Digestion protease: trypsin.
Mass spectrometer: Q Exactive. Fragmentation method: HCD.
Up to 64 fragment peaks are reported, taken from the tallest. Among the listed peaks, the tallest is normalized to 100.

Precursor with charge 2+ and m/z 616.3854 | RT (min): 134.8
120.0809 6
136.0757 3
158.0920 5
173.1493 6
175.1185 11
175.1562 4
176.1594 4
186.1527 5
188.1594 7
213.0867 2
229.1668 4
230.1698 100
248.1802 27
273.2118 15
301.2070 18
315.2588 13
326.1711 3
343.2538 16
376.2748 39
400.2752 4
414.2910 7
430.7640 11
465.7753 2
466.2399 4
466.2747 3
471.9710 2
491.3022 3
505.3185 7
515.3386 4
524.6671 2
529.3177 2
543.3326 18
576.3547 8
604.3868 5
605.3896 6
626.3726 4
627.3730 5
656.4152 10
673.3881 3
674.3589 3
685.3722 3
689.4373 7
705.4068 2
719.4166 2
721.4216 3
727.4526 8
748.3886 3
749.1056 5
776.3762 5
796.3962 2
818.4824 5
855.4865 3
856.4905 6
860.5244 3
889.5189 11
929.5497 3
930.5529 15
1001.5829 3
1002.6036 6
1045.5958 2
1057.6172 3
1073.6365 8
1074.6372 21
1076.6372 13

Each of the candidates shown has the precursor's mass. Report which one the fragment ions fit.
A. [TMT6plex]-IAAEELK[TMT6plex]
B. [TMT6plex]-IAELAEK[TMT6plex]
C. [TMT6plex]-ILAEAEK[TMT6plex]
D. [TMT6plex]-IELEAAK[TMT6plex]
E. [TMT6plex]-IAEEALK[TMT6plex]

B, namely [TMT6plex]-IAELAEK[TMT6plex].

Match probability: 95%
Ions assigned:
- intact tag, 230.1698
- a1, 315.2588
- b1, 343.2538
- y1, 376.2748
- b2, 414.2910
- y2, 505.3185
- a3, 515.3386
- b3, 543.3326
- y3, 576.3547
- b4, 656.4152
- y4, 689.4373
- b5, 727.4526
- y5, 818.4824
- b6, 856.4905
- y6, 889.5189